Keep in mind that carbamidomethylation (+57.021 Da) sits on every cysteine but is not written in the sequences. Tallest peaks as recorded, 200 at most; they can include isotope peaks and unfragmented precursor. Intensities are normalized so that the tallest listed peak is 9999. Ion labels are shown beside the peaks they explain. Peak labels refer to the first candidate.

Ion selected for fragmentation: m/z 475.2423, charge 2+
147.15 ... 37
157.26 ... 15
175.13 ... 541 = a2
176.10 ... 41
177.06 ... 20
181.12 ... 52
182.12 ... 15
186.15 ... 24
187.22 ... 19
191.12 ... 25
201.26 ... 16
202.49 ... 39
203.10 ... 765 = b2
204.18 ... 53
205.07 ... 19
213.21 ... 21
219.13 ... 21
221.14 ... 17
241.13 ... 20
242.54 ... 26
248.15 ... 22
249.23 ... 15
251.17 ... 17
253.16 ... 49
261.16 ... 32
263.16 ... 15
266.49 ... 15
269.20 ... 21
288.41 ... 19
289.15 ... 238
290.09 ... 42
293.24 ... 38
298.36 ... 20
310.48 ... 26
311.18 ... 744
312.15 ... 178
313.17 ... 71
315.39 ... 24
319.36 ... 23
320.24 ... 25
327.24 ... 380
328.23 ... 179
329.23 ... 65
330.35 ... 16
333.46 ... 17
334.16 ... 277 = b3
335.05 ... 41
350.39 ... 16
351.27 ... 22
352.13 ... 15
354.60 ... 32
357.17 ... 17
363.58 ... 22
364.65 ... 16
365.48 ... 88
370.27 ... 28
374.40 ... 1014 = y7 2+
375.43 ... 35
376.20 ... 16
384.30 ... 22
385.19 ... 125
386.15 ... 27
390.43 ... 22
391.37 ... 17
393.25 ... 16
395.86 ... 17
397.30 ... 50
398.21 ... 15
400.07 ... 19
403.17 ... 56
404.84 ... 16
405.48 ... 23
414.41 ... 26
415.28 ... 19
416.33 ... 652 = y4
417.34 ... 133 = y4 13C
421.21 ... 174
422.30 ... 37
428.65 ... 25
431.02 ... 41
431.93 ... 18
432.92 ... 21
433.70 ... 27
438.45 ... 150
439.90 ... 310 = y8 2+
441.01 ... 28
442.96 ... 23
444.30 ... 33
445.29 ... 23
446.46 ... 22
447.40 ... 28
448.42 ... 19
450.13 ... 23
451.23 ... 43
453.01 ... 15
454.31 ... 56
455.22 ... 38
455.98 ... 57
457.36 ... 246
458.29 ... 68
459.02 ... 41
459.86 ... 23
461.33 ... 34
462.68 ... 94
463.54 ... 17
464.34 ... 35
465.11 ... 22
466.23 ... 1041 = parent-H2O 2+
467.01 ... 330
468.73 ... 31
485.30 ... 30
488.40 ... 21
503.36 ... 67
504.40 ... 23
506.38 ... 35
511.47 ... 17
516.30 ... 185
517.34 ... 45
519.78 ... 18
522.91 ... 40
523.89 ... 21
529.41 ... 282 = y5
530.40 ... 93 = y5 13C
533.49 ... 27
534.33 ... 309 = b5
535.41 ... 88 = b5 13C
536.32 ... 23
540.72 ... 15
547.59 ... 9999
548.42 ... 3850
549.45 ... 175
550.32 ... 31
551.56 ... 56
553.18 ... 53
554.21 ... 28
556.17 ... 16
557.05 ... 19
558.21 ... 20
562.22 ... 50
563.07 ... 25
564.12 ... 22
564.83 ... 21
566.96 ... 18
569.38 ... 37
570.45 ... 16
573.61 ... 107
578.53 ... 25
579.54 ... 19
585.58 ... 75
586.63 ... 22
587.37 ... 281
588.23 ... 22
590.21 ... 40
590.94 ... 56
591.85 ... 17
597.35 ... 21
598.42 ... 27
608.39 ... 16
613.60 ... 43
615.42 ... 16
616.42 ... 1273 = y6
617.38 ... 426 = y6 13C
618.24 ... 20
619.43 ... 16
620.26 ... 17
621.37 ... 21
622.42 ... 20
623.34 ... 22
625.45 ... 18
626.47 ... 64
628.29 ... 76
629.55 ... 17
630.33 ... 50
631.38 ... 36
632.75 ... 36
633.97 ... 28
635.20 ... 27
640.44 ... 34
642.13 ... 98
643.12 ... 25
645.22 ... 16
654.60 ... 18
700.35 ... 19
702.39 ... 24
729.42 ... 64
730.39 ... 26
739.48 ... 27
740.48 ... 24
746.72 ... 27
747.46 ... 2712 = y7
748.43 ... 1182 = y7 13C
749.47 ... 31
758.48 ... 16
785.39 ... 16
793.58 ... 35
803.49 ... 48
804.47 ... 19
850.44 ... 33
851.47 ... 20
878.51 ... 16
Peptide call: AMMSLPATK [secure, 99%]
Modifications: none; Precursor error: -7.6 ppm; Bonds covered: 5 of 8; From protein: Chorismate synthase (CHLRE_03g145747v5, A0A2K3DVB7); Position in protein: 265-273

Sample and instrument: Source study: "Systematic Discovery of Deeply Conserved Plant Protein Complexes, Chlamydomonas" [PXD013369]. Sampled organism(s): Chlamydomonas reinhardtii. Sample details: run type: fraction series; strain: UTEX 2337 (cell wall-less); material: whole cells; extract: nuclear extract (CelLytic PN kit); method: size exclusion fractionation (BioSep-SEC-s4000), Orbitrap Fusion; fraction: 34. Cleavage enzyme: trypsin. MS2 resolution: low (0.5 m/z tolerance).